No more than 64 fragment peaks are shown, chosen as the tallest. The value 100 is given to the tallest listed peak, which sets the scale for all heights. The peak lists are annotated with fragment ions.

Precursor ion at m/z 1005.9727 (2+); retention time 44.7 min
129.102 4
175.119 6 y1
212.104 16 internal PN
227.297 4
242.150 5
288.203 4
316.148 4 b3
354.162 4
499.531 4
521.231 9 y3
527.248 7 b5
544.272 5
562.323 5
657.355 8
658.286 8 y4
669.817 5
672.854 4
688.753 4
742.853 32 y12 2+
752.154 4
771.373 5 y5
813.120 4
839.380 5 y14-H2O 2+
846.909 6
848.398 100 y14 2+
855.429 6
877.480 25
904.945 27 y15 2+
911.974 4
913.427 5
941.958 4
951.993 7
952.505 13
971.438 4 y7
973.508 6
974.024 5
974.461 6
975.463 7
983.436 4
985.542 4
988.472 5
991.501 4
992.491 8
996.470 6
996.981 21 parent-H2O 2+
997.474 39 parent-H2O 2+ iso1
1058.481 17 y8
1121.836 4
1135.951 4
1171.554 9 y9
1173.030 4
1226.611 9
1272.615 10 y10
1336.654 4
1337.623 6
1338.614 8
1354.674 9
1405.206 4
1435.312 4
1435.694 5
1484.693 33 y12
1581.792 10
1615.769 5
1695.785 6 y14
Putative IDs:
- SDLPNPDTLSAELHC[+57.0215]WR, 99%
Modified residues: carbamidomethylation on C15
Chemical formula: C86H131N25O29S
Mass error: +2.1 ppm
Share of listed intensity explained: 57%
Precursor neutral mass: 2009.931 Da

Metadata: Sample details: run type: standard. MS/MS fragmentation: HCD. These are synthetic peptides, not a digest.